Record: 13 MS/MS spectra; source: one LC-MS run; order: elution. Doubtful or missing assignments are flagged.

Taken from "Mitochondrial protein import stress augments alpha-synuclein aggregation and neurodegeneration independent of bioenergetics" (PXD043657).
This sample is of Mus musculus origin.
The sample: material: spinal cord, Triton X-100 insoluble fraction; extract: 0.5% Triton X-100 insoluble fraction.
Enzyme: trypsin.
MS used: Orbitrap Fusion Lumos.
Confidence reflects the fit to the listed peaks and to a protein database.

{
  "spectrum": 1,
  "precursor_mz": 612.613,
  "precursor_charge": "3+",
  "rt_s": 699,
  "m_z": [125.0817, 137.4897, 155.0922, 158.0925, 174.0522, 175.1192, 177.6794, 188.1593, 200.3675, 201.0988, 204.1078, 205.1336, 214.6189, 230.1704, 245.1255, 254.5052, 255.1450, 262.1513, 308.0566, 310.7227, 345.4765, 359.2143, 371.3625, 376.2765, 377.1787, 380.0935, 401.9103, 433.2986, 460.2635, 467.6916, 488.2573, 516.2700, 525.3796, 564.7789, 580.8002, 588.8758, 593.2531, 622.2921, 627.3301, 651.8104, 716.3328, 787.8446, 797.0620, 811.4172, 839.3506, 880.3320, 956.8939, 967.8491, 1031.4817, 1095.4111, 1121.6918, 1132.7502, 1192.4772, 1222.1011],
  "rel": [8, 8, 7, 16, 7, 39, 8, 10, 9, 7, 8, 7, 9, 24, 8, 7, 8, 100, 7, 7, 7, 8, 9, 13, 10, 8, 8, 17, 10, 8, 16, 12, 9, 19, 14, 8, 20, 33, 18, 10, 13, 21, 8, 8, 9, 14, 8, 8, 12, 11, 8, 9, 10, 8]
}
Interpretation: [TMT6plex]-EERPSQGDDSEN[Deamidated]SR
Assignment confidence: confident, 99%
Elemental formula: C68[13C]4H115N22[15N]O33
Bond coverage: 10 of 13
Protein's organism: Mus musculus
Peak annotations: 262.1513 (y2), 175.1192 (y1), 622.2921 (b9++), 230.1704 (intact tag), 787.8446 (b12++), 593.2531 (y5), 564.7789 (b8++), 627.3301 (b3-NH3), 158.0925 (y1-NH3), 488.2573 (b2), 880.3320 (y8), 1095.4111 (y10), 377.1787 (y3), 1192.4772 (y11), 460.2635 (a2), 359.2143 (b1), 811.4172 (b5-NH3), 245.1255 (y2-NH3)

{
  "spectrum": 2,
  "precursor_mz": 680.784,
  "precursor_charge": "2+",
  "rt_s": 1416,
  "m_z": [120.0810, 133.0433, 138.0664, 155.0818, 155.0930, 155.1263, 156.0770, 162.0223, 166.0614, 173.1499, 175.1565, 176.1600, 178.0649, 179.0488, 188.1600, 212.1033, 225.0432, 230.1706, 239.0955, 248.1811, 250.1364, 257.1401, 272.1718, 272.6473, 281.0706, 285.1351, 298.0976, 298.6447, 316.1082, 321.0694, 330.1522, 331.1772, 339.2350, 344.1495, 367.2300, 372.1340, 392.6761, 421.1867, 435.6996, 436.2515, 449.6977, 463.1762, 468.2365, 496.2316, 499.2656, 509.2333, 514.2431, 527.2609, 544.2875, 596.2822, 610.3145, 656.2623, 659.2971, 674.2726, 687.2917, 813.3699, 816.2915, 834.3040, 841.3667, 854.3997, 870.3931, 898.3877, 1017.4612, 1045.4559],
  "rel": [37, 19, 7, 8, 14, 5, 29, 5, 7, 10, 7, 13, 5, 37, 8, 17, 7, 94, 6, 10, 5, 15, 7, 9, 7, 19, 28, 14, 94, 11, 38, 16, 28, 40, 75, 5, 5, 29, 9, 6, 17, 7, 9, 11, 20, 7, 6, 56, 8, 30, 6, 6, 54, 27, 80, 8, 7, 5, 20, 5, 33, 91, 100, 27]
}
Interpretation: [TMT6plex]-HC[Carbamidomethyl]C[Carbamidomethyl]PGGFHC[Carbamidomethyl]
Assignment confidence: confident, 99%
Elemental formula: C53[13C]4H82N17[15N]O15S3
Bond coverage: 8 of 8
Protein's organism: Mus musculus
Peak annotations: 1017.4612 (a7), 230.1706 (intact tag), 316.1082 (y2), 898.3877 (b6), 687.2917 (b3), 367.2300 (b1), 527.2609 (b2), 659.2971 (a3), 179.0488 (y1), 120.0810 (F immonium), 870.3931 (a6), 421.1867 (b5++), 339.2350 (a1), 298.0976 (y2-H2O), 1045.4559 (b7), 674.2726 (y6), 499.2656 (a2), 841.3667 (b5), 133.0433 (C(cam) immonium), 285.1351 (internal FH), 212.1033 (internal PGG), 449.6977 (b6++), 257.1401 (internal FH-CO), 496.2316 (internal PGGFH), 321.0694 (internal C[Carbamidomethyl]C[Carbamidomethyl]), 155.0818 (internal PG), 813.3699 (a5), 463.1762 (y3), 834.3040 (y7), 372.1340 (internal C[Carbamidomethyl]PGG), 392.6761 (b4++)

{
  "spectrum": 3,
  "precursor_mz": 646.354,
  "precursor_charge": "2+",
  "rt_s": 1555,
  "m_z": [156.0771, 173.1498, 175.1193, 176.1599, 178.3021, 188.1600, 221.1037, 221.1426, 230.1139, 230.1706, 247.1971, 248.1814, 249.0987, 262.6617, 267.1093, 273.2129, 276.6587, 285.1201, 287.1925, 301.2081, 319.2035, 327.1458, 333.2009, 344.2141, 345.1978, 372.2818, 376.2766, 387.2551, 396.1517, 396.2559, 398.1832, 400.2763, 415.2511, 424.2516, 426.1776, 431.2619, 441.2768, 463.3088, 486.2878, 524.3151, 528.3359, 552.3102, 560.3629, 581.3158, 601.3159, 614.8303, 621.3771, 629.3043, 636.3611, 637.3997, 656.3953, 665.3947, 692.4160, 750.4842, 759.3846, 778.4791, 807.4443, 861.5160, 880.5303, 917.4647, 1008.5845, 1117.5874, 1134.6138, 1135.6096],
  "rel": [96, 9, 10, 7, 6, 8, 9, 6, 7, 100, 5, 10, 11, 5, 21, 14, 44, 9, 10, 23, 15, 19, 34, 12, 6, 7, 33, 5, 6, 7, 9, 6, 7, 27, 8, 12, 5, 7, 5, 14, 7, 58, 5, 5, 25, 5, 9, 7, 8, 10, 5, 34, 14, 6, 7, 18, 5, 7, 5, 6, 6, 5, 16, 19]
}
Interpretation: [TMT6plex]-GHQLLTQEH
Assignment confidence: confident, 99%
Elemental formula: C53[13C]4H91N16[15N]O17
Bond coverage: 7 of 8
Protein's organism: Mus musculus
Peak annotations: 230.1706 (intact tag), 156.0771 (y1), 552.3102 (b3), 665.3947 (b4), 333.2009 (b4++), 424.2516 (b2), 267.1093 (y2-H2O), 778.4791 (b5), 524.3151 (a3), 431.2619 (b6-H2O++), 287.1925 (b1), 637.3997 (a4), 285.1201 (y2), 396.2559 (a2), 861.5160 (b6-H2O), 396.1517 (y3-NH3), 750.4842 (a5)

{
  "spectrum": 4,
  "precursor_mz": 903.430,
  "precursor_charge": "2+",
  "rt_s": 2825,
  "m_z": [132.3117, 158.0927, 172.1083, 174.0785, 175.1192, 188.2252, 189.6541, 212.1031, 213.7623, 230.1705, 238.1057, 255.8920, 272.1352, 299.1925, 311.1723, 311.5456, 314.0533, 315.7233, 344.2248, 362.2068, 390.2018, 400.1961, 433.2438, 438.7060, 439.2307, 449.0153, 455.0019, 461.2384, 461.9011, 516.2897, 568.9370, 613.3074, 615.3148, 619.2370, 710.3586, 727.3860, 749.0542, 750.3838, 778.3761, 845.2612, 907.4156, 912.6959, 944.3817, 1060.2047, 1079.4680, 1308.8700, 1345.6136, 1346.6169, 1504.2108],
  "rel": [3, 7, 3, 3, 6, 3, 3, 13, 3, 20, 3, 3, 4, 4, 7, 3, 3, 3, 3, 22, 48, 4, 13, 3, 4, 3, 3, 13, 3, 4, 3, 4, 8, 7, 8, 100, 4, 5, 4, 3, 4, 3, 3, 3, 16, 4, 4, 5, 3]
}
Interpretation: [TMT6plex]-C[Carbamidomethyl]APGYEGDPNVQGGR
Assignment confidence: confident, 99%
Elemental formula: C72[13C]4H117N22[15N]O26S
Bond coverage: 8 of 14
Protein's organism: Mus musculus
Peak annotations: 727.3860 (y7), 390.2018 (b1), 362.2068 (a1), 230.1705 (intact tag), 1079.4680 (b8), 461.2384 (b2), 212.1031 (internal PN), 433.2438 (a2), 615.3148 (b4), 710.3586 (y7-NH3), 619.2370 (internal PGYEGD), 311.1723 (internal PNV), 158.0927 (y1-NH3), 175.1192 (y1), 750.3838 (a5), 1346.6169 (y13 isotope), 907.4156 (b6), 400.1961 (y4-NH3), 516.2897 (y5), 439.2307 (internal PNVQ), 613.3074 (y6-NH3), 778.3761 (b5), 1345.6136 (y13), 272.1352 (y3-NH3)

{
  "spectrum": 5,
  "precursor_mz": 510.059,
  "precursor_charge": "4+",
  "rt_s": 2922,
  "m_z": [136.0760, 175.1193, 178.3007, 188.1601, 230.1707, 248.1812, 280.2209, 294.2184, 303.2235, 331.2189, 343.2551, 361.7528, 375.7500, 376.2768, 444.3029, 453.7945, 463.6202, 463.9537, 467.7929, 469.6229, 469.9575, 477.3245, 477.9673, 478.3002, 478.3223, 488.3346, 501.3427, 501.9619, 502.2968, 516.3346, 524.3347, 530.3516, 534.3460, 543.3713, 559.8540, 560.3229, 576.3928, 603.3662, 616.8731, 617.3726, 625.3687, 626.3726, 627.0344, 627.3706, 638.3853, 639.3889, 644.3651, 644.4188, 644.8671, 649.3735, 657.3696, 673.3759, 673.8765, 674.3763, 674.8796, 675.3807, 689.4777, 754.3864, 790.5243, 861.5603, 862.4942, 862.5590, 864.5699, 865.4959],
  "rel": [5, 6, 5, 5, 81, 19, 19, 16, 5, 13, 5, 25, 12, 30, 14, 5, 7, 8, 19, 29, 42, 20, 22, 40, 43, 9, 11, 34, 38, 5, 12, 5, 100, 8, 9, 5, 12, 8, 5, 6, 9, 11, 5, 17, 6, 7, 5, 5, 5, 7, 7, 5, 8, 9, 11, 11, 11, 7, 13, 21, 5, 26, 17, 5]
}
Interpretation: [TMT6plex]-K[TMT6plex]YPSLANRN[Deamidated]GTK[TMT6plex]
Assignment confidence: confident, 98%
Elemental formula: C82[13C]12H156N21[15N]3O25
Bond coverage: 10 of 11
Protein's organism: Mus musculus
Peak annotations: 534.3460 (y3), 230.1707 (intact tag), 502.2968 (b9+++ isotope), 501.9619 (b9+++), 376.2768 (y1), 477.3245 (y2), 467.7929 (b4++), 294.2184 (b1++), 524.3347 (b5++), 375.7500 (b2++), 559.8540 (b6++), 463.9537 (b8+++ isotope), 463.6202 (b8+++), 649.3735 (y4), 617.3726 (b7++ isotope), 136.0760 (Y immonium), 644.8671 (y10++ isotope), 516.3346 (y3-H2O), 616.8731 (b7++), 644.3651 (y10++)

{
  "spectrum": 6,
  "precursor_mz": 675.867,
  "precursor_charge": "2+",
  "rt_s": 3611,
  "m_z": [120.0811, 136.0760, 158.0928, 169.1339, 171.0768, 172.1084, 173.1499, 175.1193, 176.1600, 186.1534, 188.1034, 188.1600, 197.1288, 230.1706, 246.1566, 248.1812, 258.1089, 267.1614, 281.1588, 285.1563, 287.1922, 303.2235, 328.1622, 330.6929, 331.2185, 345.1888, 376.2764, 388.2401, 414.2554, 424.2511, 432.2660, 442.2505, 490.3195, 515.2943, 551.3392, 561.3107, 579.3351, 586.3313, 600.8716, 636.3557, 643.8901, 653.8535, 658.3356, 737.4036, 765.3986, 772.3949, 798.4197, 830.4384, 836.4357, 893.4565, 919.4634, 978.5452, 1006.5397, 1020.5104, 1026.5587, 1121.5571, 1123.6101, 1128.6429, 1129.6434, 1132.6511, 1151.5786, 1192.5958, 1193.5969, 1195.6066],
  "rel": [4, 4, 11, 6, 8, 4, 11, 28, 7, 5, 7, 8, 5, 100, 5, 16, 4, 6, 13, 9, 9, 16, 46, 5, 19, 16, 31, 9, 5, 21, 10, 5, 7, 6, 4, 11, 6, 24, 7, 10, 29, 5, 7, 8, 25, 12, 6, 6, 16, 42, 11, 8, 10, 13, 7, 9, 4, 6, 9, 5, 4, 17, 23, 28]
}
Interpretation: [TMT6plex]-TTFGEAGLP[Oxidation]GR
Assignment confidence: likely, 75%
Peak annotations: 230.1706 (intact tag), 328.1622 (y3-NH3), 893.4565 (b7), 175.1193 (y1), 765.3986 (b5), 586.3313 (y6), 331.2185 (b1), 345.1888 (y3), 303.2235 (a1), 836.4357 (b6), 1020.5104 (y10), 772.3949 (y8), 919.4634 (y9), 158.0928 (y1-NH3), 432.2660 (b2), 636.3557 (b4), 1006.5397 (b8), 285.1563 (y6-NH3++), 171.0768 (internal P[Oxidation]G), 737.4036 (a5), 978.5452 (a8), 579.3351 (b3), 515.2943 (y5), 414.2554 (b2-H2O), 120.0811 (F immonium), 551.3392 (a3), 258.1089 (internal GEA)

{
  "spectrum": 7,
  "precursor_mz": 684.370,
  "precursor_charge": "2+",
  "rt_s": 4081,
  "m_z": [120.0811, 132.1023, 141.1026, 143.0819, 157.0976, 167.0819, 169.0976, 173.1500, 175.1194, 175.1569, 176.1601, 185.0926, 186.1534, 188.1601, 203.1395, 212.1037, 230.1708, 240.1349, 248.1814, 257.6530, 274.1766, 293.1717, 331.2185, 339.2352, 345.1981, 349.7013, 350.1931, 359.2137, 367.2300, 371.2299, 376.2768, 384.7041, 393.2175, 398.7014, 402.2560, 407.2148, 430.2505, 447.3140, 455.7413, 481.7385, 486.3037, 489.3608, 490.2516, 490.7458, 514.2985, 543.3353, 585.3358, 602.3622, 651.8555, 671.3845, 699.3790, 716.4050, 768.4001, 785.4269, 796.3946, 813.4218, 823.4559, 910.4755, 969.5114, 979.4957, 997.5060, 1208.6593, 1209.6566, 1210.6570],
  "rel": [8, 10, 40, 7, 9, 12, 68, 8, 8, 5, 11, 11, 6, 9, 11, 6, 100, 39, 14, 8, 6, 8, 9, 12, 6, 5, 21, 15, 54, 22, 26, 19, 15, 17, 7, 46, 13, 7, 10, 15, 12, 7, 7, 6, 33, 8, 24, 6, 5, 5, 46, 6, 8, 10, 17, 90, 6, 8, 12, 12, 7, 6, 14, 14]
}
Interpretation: [TMT6plex]-HFANNPSPAAL
Assignment confidence: confident, 99%
Elemental formula: C59[13C]4H95N16[15N]O17
Bond coverage: 10 of 10
Protein's organism: Mus musculus
Peak annotations: 230.1708 (intact tag), 813.4218 (b5), 169.0976 (internal PA), 367.2300 (b1), 699.3790 (b4), 407.2148 (b5++), 141.1026 (internal PA-CO), 240.1349 (internal PAA), 514.2985 (b2), 585.3358 (b3), 371.2299 (y4), 796.3946 (b5-NH3), 398.7014 (b5-NH3++), 486.3037 (a2), 979.4957 (b7-H2O), 167.0819 (internal PS-H2O), 339.2352 (a1), 969.5114 (a7), 203.1395 (y2), 185.0926 (internal PS), 785.4269 (a5), 132.1023 (y1), 455.7413 (b6++), 157.0976 (internal PS-CO), 120.0811 (F immonium), 910.4755 (b6), 490.2516 (b7-H2O++), 143.0819 (internal AA), 997.5060 (b7), 490.7458 (b7-NH3++), 212.1037 (internal NP), 274.1766 (y3), 671.3845 (a4)

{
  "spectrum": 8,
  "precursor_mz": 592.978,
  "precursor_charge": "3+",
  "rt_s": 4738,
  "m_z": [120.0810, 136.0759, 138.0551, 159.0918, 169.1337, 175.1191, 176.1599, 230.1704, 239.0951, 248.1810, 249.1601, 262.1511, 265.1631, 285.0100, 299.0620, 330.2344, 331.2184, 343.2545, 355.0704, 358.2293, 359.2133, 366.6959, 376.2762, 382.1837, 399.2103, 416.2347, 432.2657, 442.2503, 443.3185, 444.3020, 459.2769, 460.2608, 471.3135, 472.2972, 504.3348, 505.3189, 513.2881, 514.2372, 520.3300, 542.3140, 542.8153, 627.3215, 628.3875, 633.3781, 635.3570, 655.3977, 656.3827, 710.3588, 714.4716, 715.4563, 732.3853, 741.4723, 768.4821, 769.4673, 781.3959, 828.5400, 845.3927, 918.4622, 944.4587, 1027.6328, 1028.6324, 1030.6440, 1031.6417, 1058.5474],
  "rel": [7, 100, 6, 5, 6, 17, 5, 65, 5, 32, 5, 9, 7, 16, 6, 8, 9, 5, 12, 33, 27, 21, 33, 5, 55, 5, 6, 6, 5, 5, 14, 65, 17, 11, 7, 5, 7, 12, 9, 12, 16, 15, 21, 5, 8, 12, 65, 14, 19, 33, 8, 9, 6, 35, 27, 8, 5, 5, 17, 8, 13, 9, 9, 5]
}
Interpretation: [TMT6plex]-Q[Deamidated]TPVLYAM[Oxidation]LDHSR
Assignment confidence: probable, 85%
Elemental formula: C75[13C]4H126N19[15N]O24S
Bond coverage: 10 of 12
Protein's organism: Mus musculus
Peak annotations: 136.0759 (Y immonium), 656.3827 (b4), 230.1704 (intact tag), 460.2608 (b2), 399.2103 (y3), 769.4673 (b5), 359.2133 (b1), 781.3959 (y7-CH4SO), 628.3875 (a4), 944.4587 (y8-CH4SO), 175.1191 (y1), 627.3215 (y5), 710.3588 (y6-CH4SO), 514.2372 (y4), 741.4723 (a5), 262.1511 (y2), 331.2184 (a1), 442.2503 (b2-H2O), 432.2657 (a2), 382.1837 (y3-NH3), 845.3927 (y7)

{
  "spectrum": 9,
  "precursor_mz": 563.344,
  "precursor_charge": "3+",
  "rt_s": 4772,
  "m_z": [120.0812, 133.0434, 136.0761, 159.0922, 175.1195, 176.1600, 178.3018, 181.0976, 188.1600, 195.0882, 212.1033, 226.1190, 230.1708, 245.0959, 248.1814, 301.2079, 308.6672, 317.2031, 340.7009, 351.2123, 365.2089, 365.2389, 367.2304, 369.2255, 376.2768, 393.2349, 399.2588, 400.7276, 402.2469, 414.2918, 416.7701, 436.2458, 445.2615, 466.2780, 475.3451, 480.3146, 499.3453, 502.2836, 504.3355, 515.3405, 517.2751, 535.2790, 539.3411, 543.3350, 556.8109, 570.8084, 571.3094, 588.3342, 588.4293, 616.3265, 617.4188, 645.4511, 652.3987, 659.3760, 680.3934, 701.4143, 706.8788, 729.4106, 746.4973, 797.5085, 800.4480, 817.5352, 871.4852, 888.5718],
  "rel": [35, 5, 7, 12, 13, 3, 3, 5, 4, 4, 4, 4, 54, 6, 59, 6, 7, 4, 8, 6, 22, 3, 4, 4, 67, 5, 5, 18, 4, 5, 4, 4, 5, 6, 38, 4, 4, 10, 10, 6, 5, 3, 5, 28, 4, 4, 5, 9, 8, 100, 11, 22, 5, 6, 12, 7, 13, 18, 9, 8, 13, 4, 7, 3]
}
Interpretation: [TMT6plex]-SGAGNIAAATGLVK[TMT6plex]
Assignment confidence: confident, 99%
Elemental formula: C68[13C]8H132N18[15N]2O22
Bond coverage: 12 of 13
Protein's organism: Mus musculus
Peak annotations: 616.3265 (b5), 376.2768 (y1), 230.1708 (intact tag), 475.3451 (y2), 645.4511 (y4), 729.4106 (b6), 800.4480 (b7), 502.2836 (b4), 746.4973 (y5), 588.3342 (a5), 588.4293 (y3), 701.4143 (a6), 871.4852 (b8), 445.2615 (b3), 817.5352 (y6), 317.2031 (b1), 888.5718 (y7), 365.2389 (y5-NH3++)

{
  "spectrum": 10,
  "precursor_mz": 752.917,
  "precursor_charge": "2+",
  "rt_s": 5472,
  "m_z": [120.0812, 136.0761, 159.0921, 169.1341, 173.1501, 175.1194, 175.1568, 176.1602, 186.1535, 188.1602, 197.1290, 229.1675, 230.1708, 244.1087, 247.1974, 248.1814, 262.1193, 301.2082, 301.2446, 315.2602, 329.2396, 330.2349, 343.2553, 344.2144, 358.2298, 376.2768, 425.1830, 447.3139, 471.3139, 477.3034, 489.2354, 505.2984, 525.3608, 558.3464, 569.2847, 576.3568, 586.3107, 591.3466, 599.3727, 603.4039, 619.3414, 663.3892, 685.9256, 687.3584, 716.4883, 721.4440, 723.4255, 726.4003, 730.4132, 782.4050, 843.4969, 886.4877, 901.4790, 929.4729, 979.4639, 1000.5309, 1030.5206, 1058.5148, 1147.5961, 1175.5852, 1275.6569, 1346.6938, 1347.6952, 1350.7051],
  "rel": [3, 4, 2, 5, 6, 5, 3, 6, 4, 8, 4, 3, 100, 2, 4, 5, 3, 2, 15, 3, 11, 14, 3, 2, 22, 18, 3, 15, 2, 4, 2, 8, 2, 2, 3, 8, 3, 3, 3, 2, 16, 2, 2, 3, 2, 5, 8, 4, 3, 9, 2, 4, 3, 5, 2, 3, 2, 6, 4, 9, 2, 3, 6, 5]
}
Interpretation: [TMT6plex]-QFNYFEAK[TMT6plex]
Assignment confidence: confident, 99%
Elemental formula: C66[13C]8H107N13[15N]2O18
Bond coverage: 7 of 7
Protein's organism: Mus musculus
Peak annotations: 230.1708 (intact tag), 358.2298 (b1), 376.2768 (y1), 619.3414 (b3), 447.3139 (y2), 330.2349 (a1), 782.4050 (b4), 576.3568 (y3), 723.4255 (y4), 505.2984 (b2), 1058.5148 (b6), 929.4729 (b5), 477.3034 (a2), 136.0761 (Y immonium), 886.4877 (y5), 1147.5961 (y7), 591.3466 (a3), 120.0812 (F immonium), 1000.5309 (y6), 901.4790 (a5), 425.1830 (internal FNY), 558.3464 (y3-H2O), 1030.5206 (a6)

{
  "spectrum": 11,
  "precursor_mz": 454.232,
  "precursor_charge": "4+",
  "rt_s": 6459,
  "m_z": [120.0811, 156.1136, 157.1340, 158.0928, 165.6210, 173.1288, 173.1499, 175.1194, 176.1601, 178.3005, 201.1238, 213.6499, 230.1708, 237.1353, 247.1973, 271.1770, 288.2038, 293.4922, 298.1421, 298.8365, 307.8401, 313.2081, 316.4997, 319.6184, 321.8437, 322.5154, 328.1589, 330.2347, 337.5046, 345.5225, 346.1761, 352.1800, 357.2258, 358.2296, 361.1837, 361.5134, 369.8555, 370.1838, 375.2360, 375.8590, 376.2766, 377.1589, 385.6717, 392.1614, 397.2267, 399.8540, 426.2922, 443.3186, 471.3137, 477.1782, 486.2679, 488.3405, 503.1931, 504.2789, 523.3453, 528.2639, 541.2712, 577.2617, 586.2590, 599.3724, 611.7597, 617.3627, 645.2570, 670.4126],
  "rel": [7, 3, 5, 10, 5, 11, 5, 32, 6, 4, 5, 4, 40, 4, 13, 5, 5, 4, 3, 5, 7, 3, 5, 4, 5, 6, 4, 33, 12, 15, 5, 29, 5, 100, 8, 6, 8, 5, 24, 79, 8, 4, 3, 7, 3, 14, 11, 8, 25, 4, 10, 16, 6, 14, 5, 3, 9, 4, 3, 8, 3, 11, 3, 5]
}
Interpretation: [TMT6plex]-QLQALTC[Carbamidomethyl]DLESLR and a calcium ion in place of two protons (+37.947 Da), position not fixed by the fragments
Assignment confidence: probable, 90%
Protein's organism: Mus musculus
Peak annotations: 358.2296 (b1), 230.1708 (intact tag), 330.2347 (a1), 175.1194 (y1), 471.3137 (b2), 375.2360 (y3), 504.2789 (y4), 173.1288 (internal SL-CO), 617.3627 (y5), 158.0928 (y1-NH3), 486.2679 (y4-H2O), 443.3186 (a2), 599.3724 (b3), 670.4126 (b4), 201.1238 (internal SL), 271.1770 (y2-NH3), 357.2258 (y3-H2O), 288.2038 (y2), 377.1589 (y6-NH3++), 385.6717 (y6++)

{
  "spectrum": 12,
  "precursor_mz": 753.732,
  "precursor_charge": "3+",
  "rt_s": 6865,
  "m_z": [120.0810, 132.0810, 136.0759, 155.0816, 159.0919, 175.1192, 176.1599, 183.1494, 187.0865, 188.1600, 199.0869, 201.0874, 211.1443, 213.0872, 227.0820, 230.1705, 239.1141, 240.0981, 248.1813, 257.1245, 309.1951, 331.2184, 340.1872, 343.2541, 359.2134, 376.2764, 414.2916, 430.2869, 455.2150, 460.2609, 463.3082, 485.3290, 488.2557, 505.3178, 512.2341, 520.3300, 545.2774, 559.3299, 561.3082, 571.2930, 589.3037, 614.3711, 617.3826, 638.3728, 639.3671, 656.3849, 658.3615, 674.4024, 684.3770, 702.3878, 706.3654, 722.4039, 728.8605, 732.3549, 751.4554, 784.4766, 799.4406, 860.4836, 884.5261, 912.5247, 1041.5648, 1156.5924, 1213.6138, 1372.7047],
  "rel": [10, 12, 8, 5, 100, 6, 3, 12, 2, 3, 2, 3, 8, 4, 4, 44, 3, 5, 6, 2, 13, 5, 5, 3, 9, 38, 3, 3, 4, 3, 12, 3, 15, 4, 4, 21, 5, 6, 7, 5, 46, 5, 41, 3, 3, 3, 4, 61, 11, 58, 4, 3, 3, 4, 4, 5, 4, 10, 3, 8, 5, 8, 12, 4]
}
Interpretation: [TMT6plex]-EETLPLEDGWWGPGSK[TMT6plex]
Assignment confidence: confident, 99%
Elemental formula: C98[13C]8H157N21[15N]2O31
Bond coverage: 15 of 15
Protein's organism: Mus musculus
Peak annotations: 159.0919 (W immonium), 674.4024 (y5), 702.3878 (b4), 589.3037 (b3), 230.1705 (intact tag), 617.3826 (y4), 376.2764 (y1), 520.3300 (y3), 488.2557 (b2), 309.1951 (y4++), 1213.6138 (b9), 183.1494 (internal LP-CO), 463.3082 (y2), 684.3770 (b4-H2O), 860.4836 (y6), 359.2134 (b1), 912.5247 (b6), 1156.5924 (b8), 211.1443 (internal LP), 561.3082 (a3), 1041.5648 (b7), 340.1872 (internal PLE), 155.0816 (internal GP), 571.2930 (b3-H2O), 331.2184 (a1), 455.2150 (internal PLED), 799.4406 (b5), 512.2341 (internal PLEDG), 884.5261 (a6), 460.2609 (a2)

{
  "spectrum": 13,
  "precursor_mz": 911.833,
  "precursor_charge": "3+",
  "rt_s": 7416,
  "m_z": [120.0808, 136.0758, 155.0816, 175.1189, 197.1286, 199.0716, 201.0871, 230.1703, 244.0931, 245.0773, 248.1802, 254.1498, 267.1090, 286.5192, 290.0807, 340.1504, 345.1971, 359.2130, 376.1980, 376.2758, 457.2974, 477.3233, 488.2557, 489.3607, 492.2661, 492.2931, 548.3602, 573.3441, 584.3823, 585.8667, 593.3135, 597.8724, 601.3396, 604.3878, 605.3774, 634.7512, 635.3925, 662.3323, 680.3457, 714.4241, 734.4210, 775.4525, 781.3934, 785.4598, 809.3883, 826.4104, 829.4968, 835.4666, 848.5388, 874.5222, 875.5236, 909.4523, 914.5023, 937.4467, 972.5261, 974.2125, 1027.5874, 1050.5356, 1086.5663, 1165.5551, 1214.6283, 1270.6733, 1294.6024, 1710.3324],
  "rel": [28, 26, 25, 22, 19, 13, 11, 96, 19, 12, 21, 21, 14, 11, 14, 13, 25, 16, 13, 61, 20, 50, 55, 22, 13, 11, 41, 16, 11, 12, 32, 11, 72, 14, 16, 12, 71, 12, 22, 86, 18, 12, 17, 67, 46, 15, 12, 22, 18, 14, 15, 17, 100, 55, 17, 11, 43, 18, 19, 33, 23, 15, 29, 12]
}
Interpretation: [TMT6plex]-EELIAELQ[Deamidated]DC[Carbamidomethyl]EGLIVRSATK[TMT6plex]
Assignment confidence: possible, 50%
Alternative assignments: [TMT6plex]-EELIAELQDC[Carbamidomethyl]EGLIVRSATK[TMT6plex] isolated at M+1 (possible, 40%)
Deamidation and a 13C precursor both add about 1 Da.
Protein's organism: Mus musculus
Peak annotations for the leading candidate: 914.5023 (b6), 230.1703 (intact tag), 714.4241 (b4), 601.3396 (b3), 635.3925 (y4), 785.4598 (b5), 376.2758 (y1), 488.2557 (b2), 477.3233 (y2), 1027.5874 (b7), 548.3602 (y3), 359.2130 (b1), 573.3441 (a3)